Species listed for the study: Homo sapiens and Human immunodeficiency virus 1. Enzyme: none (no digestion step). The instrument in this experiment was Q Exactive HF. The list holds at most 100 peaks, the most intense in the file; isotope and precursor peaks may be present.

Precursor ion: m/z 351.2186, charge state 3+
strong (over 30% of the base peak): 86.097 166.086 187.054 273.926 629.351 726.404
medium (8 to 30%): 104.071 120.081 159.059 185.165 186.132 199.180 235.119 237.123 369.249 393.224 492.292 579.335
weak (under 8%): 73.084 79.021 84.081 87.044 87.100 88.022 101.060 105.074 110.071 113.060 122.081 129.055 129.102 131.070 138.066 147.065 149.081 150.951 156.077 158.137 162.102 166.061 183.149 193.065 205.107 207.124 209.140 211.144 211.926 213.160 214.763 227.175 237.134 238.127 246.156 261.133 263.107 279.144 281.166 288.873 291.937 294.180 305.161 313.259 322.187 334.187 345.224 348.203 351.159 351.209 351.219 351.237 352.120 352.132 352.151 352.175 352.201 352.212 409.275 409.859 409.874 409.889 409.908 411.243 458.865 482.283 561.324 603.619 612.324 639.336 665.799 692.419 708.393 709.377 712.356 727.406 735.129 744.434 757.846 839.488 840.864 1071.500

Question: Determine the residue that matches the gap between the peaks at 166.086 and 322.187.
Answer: The residue matching the gap of 156.101 is arginine (R), residue mass 156.101.

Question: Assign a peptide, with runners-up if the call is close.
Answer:
1. VIIPHVARF: 98%

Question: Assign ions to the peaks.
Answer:
imm L/I	86.097
imm L/I 13C	87.100
imm H	110.071
imm F	120.081
y1+	166.086
internal-IP-CO	183.149
a2+	185.165
internal-II-CO	199.180
internal-PH-CO	207.124
internal-HV-CO	209.140
internal-IP	211.144
b2+	213.160
internal-II	227.175
internal-PH	235.119
internal-HV	237.134
y2-NH3+	305.161
y2+	322.187
internal-PHV	334.187
internal-IPH	348.203
parent+++	351.219
y3+	393.224
y4+	492.292
internal-PHVAR	561.324
y5-NH3+	612.324
y5+	629.351
y6-NH3+	709.377
y6+	726.404
y6+ 13C	727.406
y7+	839.488

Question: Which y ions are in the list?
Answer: y1, y2, y3, y4, y5, y6 and y7.

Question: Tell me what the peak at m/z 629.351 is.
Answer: Assignment for m/z 629.351: y5+, i.e. the last 5 residues (HVARF), charge 1+.